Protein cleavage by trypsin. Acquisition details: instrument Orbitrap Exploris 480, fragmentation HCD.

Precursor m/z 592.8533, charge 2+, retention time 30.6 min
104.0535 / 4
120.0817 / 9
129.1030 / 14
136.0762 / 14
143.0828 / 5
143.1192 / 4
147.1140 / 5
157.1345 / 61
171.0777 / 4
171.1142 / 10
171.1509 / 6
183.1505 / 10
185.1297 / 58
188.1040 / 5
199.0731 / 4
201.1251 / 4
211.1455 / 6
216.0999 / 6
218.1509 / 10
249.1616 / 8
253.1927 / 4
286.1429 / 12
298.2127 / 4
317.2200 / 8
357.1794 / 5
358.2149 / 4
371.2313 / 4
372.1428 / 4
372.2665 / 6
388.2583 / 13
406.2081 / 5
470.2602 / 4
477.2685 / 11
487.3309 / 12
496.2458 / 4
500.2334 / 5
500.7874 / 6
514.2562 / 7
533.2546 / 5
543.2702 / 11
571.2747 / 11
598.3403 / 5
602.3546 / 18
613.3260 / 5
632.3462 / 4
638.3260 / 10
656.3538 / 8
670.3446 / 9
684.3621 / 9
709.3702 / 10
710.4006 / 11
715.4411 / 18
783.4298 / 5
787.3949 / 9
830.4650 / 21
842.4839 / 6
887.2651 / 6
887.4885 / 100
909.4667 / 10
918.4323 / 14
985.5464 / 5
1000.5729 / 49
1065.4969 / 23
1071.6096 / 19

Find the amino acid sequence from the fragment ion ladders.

The neutral mass is 1183.692 Da for the 2+ precursor at m/z 592.8533.

The y series goes from the C-terminus, and its starting value is water plus a proton (19.018):
y1 147.1140: +128.0962 = K
y2 218.1509: +71.0369 = A
y3 317.2200: +99.0691 = V
y4 388.2583: +71.0383 = A
y5 487.3309: +99.0726 = V
y6 602.3546: +115.0237 = D
y7 715.4411: +113.0865 = L/I
y8 830.4650: +115.0239 = D
y9 887.4885: +57.0235 = G
y10 1000.5729: +113.0844 = L/I
y11 1071.6096: +71.0367 = A
End of the y ladder to MH+: 113.09 = L/I

b series, read from the N-terminus, beginning at a proton (1.007):
b2 185.1297: +184.1224 = a gap that fits A + L/I (order open)
b3 298.2127: +113.0830 = L/I
b5 470.2602: +172.0475 = a gap that fits D + G (order open)

The spectrum matches LALGDLDVAVAK, whose calculated mass is 1183.681 Da. The masses do not tell L from I, so that choice is not read from the ladders.

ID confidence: 0.99
Peak labels:
  129.1030 y(1)-H2O
  143.1192 internal LG-CO
  147.1140 y(1)
  157.1345 a(2)
  171.1142 internal LG
  185.1297 b(2)
  201.1251 y(2)-NH3
  218.1509 y(2)
  286.1429 internal LGD
  298.2127 b(3)
  317.2200 y(3)
  357.1794 internal ALGD
  371.2313 y(4)-NH3
  388.2583 y(4)
  470.2602 b(5)
  487.3309 y(5)
  500.7874 y(10)++
  602.3546 y(6)
  715.4411 y(7)
  830.4650 y(8)
  887.4885 y(9)
  1000.5729 y(10)
  1071.6096 y(11)
Apparently also in the isolation window: NTSSNPIFMMIHSGSR, 3+, precursor 593.62. Ions: b(2) 216.0999, y(4) 406.2081, y(5) 543.2702, y(6) 656.3538, y(7) 787.3949, y(8) 918.4323, y(9) 1065.4969